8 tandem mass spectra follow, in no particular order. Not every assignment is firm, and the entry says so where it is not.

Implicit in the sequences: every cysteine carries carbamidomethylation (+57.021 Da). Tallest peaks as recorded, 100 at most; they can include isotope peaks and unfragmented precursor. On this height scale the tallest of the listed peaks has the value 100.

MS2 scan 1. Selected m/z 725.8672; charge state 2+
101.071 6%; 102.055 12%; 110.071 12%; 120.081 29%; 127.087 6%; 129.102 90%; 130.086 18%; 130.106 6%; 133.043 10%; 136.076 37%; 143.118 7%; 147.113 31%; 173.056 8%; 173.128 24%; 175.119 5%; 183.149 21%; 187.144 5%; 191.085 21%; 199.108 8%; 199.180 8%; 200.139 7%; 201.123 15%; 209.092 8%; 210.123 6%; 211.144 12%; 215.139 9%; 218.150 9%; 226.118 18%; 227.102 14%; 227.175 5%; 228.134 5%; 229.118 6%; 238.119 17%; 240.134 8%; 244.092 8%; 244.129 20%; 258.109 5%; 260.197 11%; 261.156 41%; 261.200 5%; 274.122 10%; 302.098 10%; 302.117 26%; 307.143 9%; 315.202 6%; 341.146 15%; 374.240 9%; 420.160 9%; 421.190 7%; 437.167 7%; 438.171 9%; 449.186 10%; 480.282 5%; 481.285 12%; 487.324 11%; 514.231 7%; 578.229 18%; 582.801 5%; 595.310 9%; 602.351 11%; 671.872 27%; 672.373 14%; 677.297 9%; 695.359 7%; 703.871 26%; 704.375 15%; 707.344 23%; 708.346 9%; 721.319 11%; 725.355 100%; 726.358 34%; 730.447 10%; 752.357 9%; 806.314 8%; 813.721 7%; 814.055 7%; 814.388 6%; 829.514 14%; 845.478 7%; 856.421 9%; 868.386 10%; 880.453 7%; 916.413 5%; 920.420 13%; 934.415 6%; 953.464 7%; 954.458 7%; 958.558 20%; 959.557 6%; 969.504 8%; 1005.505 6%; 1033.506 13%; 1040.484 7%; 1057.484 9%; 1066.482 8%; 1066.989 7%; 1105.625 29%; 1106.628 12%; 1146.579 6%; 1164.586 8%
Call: KDSEFIEN(deam)LINK (0.85)
Assignments:
102.055: immonium E
120.081: immonium F
129.102: y1-H2O
130.086: y1-NH3
130.106: y1-H2O isotope
147.113: y1
226.118: b2-H2O
227.102: b2-NH3
244.129: b2
261.156: y2
374.240: y3
487.324: y4
595.310: y10-H2O(2+)
602.351: y5

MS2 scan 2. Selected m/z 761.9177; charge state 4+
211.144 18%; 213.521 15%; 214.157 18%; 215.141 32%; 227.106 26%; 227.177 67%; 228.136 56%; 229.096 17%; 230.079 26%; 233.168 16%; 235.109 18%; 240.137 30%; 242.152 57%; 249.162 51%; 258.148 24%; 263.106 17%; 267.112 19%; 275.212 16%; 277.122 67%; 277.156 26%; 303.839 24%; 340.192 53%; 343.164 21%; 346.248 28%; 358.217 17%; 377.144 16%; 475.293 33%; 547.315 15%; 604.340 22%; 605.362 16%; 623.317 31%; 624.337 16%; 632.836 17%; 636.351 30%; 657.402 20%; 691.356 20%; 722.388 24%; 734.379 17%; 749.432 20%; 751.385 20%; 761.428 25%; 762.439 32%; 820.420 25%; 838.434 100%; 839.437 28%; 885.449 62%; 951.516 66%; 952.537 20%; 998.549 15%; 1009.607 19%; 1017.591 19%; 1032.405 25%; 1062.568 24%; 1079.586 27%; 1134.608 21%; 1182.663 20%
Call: none found

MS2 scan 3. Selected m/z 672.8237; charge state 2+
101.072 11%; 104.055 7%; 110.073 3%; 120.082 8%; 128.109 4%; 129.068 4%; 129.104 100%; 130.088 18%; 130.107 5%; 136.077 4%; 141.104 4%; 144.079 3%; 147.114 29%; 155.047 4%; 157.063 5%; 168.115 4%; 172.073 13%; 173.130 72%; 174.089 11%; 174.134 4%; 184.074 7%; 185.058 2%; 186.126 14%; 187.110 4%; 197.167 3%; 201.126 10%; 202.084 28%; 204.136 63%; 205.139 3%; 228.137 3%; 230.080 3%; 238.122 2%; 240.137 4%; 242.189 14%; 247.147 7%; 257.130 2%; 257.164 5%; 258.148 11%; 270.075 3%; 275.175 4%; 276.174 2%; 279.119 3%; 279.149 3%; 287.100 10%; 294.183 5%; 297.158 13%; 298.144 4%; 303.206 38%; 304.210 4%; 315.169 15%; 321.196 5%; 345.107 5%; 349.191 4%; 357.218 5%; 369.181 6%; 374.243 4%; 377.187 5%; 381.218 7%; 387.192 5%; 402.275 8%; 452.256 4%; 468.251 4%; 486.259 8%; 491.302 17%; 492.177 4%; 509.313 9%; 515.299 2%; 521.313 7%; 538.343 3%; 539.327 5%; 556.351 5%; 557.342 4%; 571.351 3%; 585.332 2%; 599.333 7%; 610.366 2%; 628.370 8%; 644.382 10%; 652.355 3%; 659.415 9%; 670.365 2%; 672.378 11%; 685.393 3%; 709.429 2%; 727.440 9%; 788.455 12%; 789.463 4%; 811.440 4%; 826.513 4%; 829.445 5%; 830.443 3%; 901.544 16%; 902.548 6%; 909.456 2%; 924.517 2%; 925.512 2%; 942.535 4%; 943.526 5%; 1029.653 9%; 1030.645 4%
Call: none found

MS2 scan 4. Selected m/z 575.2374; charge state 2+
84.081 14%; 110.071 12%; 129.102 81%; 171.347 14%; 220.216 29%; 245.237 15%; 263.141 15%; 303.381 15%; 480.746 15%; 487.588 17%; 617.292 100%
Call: none found

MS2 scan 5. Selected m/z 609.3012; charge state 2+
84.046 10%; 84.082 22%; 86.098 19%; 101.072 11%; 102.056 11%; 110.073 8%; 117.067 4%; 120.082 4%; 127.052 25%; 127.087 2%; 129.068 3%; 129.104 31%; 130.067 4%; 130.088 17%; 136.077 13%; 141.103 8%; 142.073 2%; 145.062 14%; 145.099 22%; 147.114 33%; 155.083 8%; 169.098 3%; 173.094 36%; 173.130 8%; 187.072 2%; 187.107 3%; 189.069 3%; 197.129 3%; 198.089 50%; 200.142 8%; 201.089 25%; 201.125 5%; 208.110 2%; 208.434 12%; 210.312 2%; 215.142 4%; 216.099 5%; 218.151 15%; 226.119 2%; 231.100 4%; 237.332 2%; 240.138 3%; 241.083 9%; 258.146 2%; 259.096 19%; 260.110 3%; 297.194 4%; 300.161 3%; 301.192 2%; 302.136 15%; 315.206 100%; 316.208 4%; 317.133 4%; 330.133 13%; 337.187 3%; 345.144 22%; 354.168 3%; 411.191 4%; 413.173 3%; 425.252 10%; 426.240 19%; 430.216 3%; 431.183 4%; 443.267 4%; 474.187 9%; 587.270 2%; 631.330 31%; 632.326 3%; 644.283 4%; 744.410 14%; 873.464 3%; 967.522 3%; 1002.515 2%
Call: (ac)-TAEELGMQPAK picked at isotope +1 (0.99)
Assignments:
84.046: immonium E-H2O
84.082: immonium K-NH3
86.098: immonium L/I
101.072: immonium Q
102.056: immonium E
129.104: y1-H2O
130.088: y1-NH3
147.114: y1
187.107: a2
200.142: y2-H2O
201.125: y2-NH3
218.151: y2
297.194: y3-H2O
300.161: int. ELG
315.206: y3
316.208: y3 isotope
317.133: int. GMQ
330.133: int. AEE
425.252: y4-H2O
426.240: y4-NH3
430.216: int. LGMQ
443.267: y4
631.330: y6
632.326: y6 isotope
744.410: y7
873.464: y8
1002.515: y9

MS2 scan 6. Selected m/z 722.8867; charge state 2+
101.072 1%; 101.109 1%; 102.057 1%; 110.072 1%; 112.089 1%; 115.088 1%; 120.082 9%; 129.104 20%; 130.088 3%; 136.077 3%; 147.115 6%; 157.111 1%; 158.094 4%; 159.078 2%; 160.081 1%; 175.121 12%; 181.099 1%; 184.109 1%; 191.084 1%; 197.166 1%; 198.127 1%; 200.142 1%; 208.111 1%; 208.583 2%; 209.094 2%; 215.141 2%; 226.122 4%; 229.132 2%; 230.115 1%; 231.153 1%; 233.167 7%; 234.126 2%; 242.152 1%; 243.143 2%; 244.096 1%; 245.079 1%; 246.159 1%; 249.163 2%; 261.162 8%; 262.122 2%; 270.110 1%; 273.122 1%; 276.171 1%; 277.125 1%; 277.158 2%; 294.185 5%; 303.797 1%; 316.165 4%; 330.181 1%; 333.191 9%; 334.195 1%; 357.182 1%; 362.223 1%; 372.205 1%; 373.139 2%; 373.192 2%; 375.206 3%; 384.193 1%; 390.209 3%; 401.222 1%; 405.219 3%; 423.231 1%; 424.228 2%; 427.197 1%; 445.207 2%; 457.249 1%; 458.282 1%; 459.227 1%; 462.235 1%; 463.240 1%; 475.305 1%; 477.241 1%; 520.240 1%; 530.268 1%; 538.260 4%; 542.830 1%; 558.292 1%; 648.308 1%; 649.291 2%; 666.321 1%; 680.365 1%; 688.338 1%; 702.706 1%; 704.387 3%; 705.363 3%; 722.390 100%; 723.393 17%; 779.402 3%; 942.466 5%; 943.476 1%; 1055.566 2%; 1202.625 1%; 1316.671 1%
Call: KNFLRVFYN(deam)DK (0.98)
Assignments:
101.109: a1
112.089: immonium R-NH3
120.082: immonium F
129.104: y1-H2O
130.088: y1-NH3
136.077: immonium Y
147.115: y1
226.122: b2-NH3
243.143: b2
362.223: a3
372.205: b3-H2O
373.192: b3-NH3
375.206: int. NFL
390.209: b3
942.466: y7
943.476: y7 isotope
1055.566: y8
1202.625: y9
1316.671: y10

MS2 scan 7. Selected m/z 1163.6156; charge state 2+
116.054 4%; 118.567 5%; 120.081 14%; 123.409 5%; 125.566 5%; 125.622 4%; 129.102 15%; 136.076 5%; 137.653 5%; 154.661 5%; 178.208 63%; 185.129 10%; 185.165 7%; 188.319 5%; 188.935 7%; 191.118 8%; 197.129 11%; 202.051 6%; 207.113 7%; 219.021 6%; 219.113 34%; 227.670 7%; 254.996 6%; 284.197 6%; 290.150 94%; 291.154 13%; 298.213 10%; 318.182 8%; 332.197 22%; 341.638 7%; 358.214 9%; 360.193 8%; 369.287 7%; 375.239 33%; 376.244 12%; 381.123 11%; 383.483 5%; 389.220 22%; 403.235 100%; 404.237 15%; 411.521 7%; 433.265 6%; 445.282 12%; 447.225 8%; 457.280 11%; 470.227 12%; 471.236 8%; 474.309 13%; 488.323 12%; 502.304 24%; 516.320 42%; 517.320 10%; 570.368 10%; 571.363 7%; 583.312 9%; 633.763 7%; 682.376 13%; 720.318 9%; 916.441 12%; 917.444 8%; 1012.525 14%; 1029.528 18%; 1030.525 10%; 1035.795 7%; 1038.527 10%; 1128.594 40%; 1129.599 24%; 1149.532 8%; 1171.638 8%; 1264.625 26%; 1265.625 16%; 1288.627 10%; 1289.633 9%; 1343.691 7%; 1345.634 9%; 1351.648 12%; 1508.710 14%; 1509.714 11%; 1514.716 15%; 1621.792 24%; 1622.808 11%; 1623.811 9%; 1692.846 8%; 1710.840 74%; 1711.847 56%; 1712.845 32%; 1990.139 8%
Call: unidentified

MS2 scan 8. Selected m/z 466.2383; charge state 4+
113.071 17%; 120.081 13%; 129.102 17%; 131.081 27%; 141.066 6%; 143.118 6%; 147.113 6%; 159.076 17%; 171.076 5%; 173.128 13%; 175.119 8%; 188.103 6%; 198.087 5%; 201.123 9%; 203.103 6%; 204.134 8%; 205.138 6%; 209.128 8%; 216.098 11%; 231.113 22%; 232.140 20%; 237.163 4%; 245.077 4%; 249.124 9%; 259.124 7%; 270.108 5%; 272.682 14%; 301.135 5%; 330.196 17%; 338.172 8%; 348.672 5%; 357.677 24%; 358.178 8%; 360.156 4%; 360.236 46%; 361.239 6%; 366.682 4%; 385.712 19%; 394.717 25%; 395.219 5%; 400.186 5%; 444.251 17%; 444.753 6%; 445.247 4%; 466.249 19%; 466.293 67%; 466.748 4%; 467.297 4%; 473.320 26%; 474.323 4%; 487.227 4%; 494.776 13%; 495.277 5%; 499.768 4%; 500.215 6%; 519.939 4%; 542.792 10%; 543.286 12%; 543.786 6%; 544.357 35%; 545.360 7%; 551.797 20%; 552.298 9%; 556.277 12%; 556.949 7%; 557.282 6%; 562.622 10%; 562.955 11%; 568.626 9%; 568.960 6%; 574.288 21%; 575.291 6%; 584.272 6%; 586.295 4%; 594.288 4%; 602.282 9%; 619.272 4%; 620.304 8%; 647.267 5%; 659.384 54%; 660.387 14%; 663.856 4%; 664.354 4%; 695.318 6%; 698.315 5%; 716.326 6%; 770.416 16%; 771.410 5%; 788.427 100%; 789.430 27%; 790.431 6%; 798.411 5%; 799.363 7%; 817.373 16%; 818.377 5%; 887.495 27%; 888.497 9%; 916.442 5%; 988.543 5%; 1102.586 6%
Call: no reliable match

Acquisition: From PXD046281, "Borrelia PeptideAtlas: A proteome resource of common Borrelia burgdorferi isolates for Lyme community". The sample was sourced from Borreliella burgdorferi. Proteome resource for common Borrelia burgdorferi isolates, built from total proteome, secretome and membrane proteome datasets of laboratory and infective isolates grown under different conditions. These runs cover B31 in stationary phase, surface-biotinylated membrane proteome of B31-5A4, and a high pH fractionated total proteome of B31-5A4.